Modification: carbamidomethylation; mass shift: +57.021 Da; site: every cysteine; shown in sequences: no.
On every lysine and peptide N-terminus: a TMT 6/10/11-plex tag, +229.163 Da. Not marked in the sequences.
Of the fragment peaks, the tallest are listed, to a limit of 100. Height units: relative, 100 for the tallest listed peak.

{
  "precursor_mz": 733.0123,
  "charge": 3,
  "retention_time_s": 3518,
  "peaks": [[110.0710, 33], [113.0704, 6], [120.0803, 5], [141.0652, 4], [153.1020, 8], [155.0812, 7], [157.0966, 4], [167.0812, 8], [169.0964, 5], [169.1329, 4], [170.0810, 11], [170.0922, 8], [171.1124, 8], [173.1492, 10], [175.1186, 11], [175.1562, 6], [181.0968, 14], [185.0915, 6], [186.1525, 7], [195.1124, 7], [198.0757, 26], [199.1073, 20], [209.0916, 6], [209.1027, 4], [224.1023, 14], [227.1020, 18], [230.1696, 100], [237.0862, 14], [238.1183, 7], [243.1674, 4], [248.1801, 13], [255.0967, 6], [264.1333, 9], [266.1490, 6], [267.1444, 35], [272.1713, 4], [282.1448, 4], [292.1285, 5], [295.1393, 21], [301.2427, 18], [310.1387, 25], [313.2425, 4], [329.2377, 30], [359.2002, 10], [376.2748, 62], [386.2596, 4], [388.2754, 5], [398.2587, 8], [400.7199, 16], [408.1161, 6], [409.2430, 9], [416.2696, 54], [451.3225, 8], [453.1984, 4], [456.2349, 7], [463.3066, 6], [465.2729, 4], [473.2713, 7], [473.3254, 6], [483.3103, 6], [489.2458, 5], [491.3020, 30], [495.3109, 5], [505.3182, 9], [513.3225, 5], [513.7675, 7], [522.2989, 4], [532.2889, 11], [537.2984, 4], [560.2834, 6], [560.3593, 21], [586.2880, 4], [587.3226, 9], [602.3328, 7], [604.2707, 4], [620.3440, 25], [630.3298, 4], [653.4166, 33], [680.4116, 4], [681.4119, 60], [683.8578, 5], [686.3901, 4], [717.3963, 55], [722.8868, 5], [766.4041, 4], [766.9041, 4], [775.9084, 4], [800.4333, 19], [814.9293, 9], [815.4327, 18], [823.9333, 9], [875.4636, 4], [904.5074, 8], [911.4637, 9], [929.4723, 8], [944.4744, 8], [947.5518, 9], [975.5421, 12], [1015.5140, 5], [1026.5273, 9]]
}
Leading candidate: VSPPAPGS[Phospho]APET[Phospho]PEDK
Confidence: very strong, 99%
Protein match: Unconventional myosin-IXb (MYO9B, Q13459)
Protein's organism: Homo sapiens
Neutral mass: 2196.015 Da
Peak annotations:
mz,ion
230.17,cleaved tag
264.13,internal SPP-H2O
266.15,internal PPA
282.14,internal SPP
301.24,a1
329.24,b1
359.20,y4++
376.27,y1
388.28,a2
398.26,b2-H2O
400.72,y5-H3PO4++
408.12,internal PET[Phospho]
416.27,b2
491.30,y2
495.31,b3-H2O
513.32,b3
513.77,y7-H3PO4++
602.33,y3-H2O
620.34,y3
653.42,a5
681.41,b5
717.40,y4
800.43,y5-H3PO4
904.51,b8-H3PO4
929.47,y6-H3PO4
975.54,b9-H3PO4
1026.53,y7-H3PO4

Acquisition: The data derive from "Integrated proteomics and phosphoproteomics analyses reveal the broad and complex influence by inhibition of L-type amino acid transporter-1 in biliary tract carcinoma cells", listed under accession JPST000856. The sample was prepared from Homo sapiens. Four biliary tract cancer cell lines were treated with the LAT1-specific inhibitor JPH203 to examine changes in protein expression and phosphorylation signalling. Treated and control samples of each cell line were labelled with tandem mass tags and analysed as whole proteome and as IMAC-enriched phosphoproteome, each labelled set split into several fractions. Experimental condition: strain: HuCCT1; material: biliary tract cancer cells; extract: IMAC phosphopeptide enrichment. Digest: trypsin. Source instrument: Q Exactive.